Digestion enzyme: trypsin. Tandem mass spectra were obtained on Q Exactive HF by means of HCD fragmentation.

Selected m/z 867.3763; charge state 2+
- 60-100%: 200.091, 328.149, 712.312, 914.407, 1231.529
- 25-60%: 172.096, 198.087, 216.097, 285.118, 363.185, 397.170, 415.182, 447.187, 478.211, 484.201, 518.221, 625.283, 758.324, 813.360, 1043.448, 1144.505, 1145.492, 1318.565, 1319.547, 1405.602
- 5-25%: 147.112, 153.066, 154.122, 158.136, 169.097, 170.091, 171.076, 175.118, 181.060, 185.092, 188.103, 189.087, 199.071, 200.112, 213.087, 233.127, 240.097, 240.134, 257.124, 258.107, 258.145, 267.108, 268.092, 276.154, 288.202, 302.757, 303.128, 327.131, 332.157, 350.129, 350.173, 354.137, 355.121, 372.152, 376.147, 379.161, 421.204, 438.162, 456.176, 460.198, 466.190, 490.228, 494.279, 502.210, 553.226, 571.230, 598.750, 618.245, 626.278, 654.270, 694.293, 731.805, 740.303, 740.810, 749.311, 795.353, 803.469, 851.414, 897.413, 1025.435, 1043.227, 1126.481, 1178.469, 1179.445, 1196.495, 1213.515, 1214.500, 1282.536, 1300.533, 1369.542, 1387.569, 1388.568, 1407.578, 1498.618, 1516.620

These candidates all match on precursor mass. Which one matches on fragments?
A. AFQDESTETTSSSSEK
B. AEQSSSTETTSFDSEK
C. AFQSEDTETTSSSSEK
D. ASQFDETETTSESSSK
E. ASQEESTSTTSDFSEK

Candidate B.

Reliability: very strong, 99%
Peak labels:
* 147.112 = y1
* 276.154 = y2
* 363.185 = y3
* 478.211 = y4
* 625.283 = y5
* 712.312 = y6
* 813.360 = y7
* 914.407 = y8
* 1043.448 = y9
* 1144.505 = y10
* 1231.529 = y11
* 1318.565 = y12
* 1405.602 = y13
* 258.145 = y2-H2O
* 460.198 = y4-H2O
* 795.353 = y7-H2O
* 1025.435 = y9-H2O
* 1126.481 = y10-H2O
* 1213.515 = y11-H2O
* 1214.500 = y11-NH3
* 1387.569 = y13-H2O
* 1388.568 = y13-NH3
* 1516.620 = y14-NH3
* 758.324 = y14-H2O++
* 171.076 = int. ST-H2O
* 188.103 = int. QS-CO
* 189.087 = int. ST
* 198.087 = int. QS-H2O
* 216.097 = int. QS
* 240.097 = int. EQ-H2O
* 258.107 = int. EQ
* 285.118 = int. QSS-H2O
* 303.128 = int. QSS